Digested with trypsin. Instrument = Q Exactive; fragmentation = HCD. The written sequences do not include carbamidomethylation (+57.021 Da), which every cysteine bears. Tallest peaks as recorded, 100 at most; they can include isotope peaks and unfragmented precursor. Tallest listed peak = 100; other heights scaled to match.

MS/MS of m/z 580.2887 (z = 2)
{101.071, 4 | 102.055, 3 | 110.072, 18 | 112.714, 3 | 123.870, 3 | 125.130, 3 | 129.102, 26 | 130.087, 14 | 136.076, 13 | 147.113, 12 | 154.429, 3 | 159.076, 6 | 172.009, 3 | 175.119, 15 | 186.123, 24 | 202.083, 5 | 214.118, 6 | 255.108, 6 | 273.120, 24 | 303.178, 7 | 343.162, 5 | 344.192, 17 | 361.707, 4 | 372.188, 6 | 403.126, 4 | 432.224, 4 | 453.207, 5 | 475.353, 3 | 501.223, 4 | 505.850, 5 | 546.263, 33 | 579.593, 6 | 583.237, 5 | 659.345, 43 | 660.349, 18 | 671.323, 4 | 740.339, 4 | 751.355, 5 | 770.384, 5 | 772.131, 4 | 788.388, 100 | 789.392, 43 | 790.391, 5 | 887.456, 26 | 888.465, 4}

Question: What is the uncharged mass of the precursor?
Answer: The calculation (m/z − 1.00728) × 2 returns 1158.563 Da.

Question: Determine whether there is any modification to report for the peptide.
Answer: The answer is no.

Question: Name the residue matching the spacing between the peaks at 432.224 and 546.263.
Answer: The residue mass of asparagine (N) is 114.043, which matches the gap of 114.039.

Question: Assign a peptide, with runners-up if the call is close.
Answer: ASNVEINEGAR (prob. 0.99)

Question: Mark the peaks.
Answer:
ion	m/z
y7+	788.39
y7+ 13C	789.39
y6+	659.35
y5+	546.26
y8+	887.46
b3+	273.12
internal NV-CO	186.12
y6+ 13C	660.35
a4+	344.19
y1+	175.12
y3+	303.18
b2+	159.08
b3-H2O+	255.11
internal NV	214.12
b4+	372.19
y7-H2O+	770.38
y7+ 13C2	790.39
internal SN	202.08
internal NVE	343.16
b5+	501.22
y8+ 13C	888.47
y4+	432.22
immonium E	102.06

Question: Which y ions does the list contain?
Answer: y1, y3, y4, y5, y6, y7 and y8.

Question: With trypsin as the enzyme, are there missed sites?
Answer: No site was missed.

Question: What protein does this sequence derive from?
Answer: Heparan-sulfate 6-O-sulfotransferase (HS6ST3, F6TT40), residues 382 to 392.

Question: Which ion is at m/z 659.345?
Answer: The peak at m/z 659.345 comes from y6+, that is, the last 6 residues (INEGAR), charge 1+.